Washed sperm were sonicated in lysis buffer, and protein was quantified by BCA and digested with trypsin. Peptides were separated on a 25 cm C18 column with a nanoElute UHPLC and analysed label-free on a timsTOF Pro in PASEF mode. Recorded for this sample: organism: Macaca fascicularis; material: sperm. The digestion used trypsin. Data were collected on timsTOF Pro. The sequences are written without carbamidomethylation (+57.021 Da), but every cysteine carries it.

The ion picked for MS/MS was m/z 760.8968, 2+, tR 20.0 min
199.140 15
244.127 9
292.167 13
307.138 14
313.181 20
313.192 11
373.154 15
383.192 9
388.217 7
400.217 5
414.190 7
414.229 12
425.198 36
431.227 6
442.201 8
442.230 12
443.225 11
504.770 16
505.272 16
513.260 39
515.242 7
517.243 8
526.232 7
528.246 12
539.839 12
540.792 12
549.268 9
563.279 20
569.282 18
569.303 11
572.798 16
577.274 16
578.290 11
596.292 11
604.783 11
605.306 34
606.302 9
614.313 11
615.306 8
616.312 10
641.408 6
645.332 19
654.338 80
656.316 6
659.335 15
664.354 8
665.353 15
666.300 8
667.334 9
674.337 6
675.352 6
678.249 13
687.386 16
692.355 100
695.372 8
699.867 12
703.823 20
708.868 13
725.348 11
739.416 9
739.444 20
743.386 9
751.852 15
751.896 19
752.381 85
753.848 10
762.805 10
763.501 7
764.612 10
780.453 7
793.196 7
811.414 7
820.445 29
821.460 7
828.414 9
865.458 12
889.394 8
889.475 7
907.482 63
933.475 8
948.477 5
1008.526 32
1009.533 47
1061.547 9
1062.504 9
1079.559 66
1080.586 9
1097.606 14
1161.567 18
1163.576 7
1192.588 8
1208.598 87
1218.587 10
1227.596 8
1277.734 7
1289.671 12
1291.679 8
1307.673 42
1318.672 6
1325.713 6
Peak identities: y3 +YDK = 425.198 | y6 +PGL = 692.355 | y7 +K = 820.445 | y8 +S = 907.482 | y9 +T = 1008.526 | y9(2+) = 504.770 | y10 +A = 1079.559 | y11 +E = 1208.598 | y12 +V = 1307.673 | y12(2+) = 654.338 | b3 +NVV = 313.181 | b4 +E = 442.230 | b5 +A = 513.260 | b6 +T = 614.313 | y2-H2O = 244.127 | y6-H2O = 674.337 | y8-H2O = 889.475 | y10-H2O = 1061.547 | y12-H2O = 1289.671 | y12-H2O(2+) = 645.332 | y13-NH3(2+) = 695.372 | b6-H2O = 596.292 | b8-H2O = 811.414 | a4 = 414.229 | prec-H2O(2+) = 751.896 | prec-NH3(2+) = 752.381 | int. VV = 199.140 | int. ATSK = 388.217 | int. PGLY = 431.227 | y9(2+) 13C = 505.272
Candidates:
#1 NVVEATSKPGLYDK	secure, 99%
Modifications: none
Theoretical neutral mass: 1519.7882 Da
Intensity explained: 53%
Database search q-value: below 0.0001
Observed mass: 1519.779 Da